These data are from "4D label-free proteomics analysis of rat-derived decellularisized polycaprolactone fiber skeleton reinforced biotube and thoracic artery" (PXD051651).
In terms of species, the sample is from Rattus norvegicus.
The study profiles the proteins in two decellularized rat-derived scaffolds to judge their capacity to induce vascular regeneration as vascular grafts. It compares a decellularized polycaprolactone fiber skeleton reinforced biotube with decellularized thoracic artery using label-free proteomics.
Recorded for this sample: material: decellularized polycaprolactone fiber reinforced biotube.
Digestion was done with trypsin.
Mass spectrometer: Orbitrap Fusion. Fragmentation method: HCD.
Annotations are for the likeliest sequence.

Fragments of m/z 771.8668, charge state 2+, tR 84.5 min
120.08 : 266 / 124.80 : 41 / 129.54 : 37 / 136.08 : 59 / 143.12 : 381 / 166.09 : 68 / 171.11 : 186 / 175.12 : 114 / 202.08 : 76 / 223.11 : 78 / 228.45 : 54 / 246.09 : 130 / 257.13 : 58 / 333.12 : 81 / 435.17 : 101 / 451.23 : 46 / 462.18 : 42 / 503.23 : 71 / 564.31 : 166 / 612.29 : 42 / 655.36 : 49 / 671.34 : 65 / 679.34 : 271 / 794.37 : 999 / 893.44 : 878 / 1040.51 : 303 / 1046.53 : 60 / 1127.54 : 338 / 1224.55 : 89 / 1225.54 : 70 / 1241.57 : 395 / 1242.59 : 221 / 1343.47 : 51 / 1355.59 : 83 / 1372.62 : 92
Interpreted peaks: 120.08 [F immonium]; 143.12 [a2]; 171.11 [b2]; 175.12 [y1]; 202.08 [int(NS)]; 246.09 [int(MN)]; 333.12 [int(MNS)]; 451.23 [y3]; 503.23 [b5]; 564.31 [y4]; 612.29 [y10-H2O 2+]; 679.34 [y5]; 794.37 [y6]; 893.44 [y7]; 1040.51 [y8]; 1127.54 [y9]; 1224.55 [y10-NH3]; 1355.59 [y11-NH3]; 1372.62 [y11]
Candidate peptides:
* GIMNSFVN(+0.98)DIFER (0.99)
Mods: deamidation on N8
Calculated mass: 1541.7184 Da
Precursor error: +0.4 ppm
Bonds covered: 9 of 12
Order not shown by the fragments: G1-I2, M3-N4, F11-E12